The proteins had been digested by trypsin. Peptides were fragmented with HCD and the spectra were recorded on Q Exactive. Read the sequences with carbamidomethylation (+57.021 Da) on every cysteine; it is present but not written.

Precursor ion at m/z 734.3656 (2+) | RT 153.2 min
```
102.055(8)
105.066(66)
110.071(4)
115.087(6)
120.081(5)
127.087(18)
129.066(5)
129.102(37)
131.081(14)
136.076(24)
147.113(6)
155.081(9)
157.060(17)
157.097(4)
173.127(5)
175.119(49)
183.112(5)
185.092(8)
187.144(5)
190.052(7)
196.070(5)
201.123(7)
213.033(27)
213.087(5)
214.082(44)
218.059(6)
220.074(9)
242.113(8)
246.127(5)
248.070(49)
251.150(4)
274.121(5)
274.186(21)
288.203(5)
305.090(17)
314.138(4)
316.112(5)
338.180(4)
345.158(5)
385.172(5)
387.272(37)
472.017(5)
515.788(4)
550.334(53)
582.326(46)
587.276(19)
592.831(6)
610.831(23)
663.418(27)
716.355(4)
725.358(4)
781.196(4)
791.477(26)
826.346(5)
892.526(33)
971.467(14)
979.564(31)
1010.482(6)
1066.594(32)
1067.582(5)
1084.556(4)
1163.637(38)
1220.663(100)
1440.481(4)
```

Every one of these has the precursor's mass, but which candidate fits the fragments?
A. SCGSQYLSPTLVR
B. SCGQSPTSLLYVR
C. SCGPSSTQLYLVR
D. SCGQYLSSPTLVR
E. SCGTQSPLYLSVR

Best fit: C

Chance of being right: 0.99
Assigned peaks:
int. GP-CO	127.087
immonium Y	136.076
int. GP	155.081
int. PS-CO	157.097
y1	175.119
int. PS	185.092
int. CG	218.059
a2	220.074
int. GPS	242.113
b2	248.070
y2	274.186
b3	305.090
y3	387.272
y4	550.334
y10++	582.326
y11++	610.831
y5	663.418
prec-H2O++	725.358
y6	791.477
y7	892.526
y8	979.564
y9	1066.594
y10	1163.637
y11	1220.663